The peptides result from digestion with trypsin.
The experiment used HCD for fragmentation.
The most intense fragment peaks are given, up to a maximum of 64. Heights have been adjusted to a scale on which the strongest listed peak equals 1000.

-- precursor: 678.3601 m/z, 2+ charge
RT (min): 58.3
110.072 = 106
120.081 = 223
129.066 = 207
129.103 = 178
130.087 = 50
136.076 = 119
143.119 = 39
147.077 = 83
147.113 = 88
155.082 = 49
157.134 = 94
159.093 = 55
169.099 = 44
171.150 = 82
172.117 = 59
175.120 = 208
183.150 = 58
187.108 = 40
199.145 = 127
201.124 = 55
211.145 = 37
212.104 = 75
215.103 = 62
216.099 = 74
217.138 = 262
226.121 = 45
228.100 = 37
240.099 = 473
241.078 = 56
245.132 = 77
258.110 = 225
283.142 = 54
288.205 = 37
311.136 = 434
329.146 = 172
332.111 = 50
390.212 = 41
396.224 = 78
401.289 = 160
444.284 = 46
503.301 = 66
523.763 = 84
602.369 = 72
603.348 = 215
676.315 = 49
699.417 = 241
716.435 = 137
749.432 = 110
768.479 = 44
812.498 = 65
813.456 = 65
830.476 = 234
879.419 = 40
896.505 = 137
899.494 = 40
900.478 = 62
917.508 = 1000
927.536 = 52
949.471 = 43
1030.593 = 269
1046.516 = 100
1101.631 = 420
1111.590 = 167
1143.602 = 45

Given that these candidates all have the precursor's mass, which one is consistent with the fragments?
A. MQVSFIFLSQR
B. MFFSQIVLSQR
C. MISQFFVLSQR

C, MISQFFVLSQR. Totals of matched b and y ions: 3 for A, 4 for B and 8 for C.

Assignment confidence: very strong
Peak identities:
120.081 → imm(F)
175.120 → y1
217.138 → a2
245.132 → b2
390.212 → y3
503.301 → y4
602.369 → y5
749.432 → y6
896.505 → y7
1111.590 → y9